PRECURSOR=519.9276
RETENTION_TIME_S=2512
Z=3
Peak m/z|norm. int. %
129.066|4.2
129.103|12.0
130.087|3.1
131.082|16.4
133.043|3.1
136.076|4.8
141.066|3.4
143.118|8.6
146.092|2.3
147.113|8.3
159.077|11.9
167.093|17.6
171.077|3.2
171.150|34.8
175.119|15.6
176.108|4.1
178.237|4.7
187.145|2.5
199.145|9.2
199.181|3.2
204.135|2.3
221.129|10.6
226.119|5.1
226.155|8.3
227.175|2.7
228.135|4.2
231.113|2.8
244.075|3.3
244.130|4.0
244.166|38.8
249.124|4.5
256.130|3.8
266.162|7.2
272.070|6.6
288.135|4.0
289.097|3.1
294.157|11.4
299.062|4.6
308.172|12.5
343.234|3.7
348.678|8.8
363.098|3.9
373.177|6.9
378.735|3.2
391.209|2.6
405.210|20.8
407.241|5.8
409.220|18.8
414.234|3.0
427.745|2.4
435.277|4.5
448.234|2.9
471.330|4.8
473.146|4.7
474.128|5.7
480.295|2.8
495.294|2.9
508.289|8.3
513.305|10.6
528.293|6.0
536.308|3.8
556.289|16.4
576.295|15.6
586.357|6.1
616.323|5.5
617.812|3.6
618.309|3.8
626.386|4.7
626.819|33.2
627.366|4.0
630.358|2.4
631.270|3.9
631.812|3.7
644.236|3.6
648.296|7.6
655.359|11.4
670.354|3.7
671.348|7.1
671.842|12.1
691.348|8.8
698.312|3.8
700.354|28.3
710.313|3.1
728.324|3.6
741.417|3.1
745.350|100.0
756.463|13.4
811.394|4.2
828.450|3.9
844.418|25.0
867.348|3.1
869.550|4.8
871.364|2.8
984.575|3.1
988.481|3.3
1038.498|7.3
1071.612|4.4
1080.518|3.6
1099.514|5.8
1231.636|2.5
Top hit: GTFTLH[+57.0215]VPQDTER (very likely)
Formula: C67H104N20O23; Monoisotopic mass: 1556.7583 Da; Mass error: +1.7 ppm; Backbone bonds with an ion: 9 of 12; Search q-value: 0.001; Species: Homo sapiens; Precursor neutral mass: 1556.761 Da
Identified fragments:
  131.082 a2+
  141.066 b2-H2O+
  159.077 b2+
  175.119 y1+
  288.135 b3-H2O+
  348.678 b6-H2O++
  373.177 y6++
  391.209 int(H[+57.0215]VP)
  405.210 y3+
  407.241 int(LH[+57.0215]V)
  409.220 int(TLH[+57.0215])
  508.289 int(TLH[+57.0215]V)
  556.289 int(FTLH[+57.0215])
  576.295 y9++
  617.812 y10-H2O++
  618.309 y10-NH3++
  626.819 y10++
  631.270 y5-NH3+
  648.296 y5+
  691.348 y11-H2O++
  700.354 y11++
  728.324 y6-NH3+
  745.350 y6+
  844.418 y7+
  1038.498 y8+

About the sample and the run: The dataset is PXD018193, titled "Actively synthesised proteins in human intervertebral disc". Sample: Homo sapiens. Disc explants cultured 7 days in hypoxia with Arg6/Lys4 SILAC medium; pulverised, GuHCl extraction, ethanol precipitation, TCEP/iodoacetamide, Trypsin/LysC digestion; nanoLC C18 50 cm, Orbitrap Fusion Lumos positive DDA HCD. Experimental condition: material: nucleus pulposus; treatment: ex vivo explant culture with heavy arginine and lysine in hypoxia (1% oxygen); time: 7 days; medium: arginine- and lysine-free alpha-MEM with 10% dialysed FBS, Arg6 and Lys4. The enzyme used for digestion was trypsin. Acquired on Orbitrap Fusion Lumos with HCD.